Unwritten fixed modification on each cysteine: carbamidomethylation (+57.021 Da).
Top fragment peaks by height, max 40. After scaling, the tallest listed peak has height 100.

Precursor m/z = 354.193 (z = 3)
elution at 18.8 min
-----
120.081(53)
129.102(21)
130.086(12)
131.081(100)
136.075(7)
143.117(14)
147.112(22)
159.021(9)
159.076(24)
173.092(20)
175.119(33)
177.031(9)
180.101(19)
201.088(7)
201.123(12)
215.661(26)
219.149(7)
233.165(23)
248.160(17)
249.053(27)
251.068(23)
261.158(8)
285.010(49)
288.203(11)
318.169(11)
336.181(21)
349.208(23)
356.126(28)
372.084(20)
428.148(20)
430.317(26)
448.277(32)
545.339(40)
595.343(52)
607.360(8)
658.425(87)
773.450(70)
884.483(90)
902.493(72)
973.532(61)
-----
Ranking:
1) SAEDLDK[+14.0157]LR: fairly confident, 90%
Elemental formula: C44H77N13O17
Explained intensity: 55%
Precursor neutral mass: 1059.557 Da
Ions assigned:
- 131.08: a2
- 159.08: b2
- 173.09: int. AE-CO
- 175.12: y1
- 201.09: int. AE
- 215.66: y3 2+
- 288.20: y2
- 430.32: y3
- 545.34: y4
- 658.43: y5
- 773.45: y6
- 884.48: y7-H2O
- 902.49: y7
- 973.53: y8

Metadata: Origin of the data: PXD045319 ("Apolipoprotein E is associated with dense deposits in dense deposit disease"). Sampled organism(s): Homo sapiens. The study compares the glomerular proteome of two forms of C3 glomerulopathy, dense deposit disease and C3 glomerulonephritis, to explain why deposits appear dense only in dense deposit disease. Glomeruli were laser-microdissected from kidney biopsies of patient cases and controls and analysed by label-free LC-MS/MS. Conditions of this sample: material: laser-microdissected glomeruli (FFPE kidney biopsy). Enzyme: trypsin.